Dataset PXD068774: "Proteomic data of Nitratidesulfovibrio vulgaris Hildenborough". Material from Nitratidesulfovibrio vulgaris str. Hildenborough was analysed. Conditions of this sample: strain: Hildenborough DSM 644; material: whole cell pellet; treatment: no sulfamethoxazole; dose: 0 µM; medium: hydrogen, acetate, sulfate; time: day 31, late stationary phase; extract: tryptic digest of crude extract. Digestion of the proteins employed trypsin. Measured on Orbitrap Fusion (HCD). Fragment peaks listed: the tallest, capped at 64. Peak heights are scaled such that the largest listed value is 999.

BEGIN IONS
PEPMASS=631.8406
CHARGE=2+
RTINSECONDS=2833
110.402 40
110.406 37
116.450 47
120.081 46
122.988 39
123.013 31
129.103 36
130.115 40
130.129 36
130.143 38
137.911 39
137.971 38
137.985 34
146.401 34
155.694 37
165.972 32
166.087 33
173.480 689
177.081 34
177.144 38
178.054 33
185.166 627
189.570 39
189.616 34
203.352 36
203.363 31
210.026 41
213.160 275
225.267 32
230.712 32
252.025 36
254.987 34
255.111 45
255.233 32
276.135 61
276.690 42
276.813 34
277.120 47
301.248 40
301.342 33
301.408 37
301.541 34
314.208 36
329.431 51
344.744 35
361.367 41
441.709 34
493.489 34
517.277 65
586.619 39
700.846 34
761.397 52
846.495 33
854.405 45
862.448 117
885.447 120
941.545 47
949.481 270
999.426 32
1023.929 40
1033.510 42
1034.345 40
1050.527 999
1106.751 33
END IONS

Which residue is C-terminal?
The residue is phenylalanine (F).

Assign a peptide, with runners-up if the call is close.
LVTSTDRPVQF
Estimated probability: 99%

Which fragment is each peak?
F immonium = 120.08, y1 = 166.09, a2 = 185.17, b2 = 213.16, y2-H2O = 276.14, y2-NH3 = 277.12, b3 = 314.21, y6 = 761.40, y7 = 862.45, y8 = 949.48, y9 = 1050.53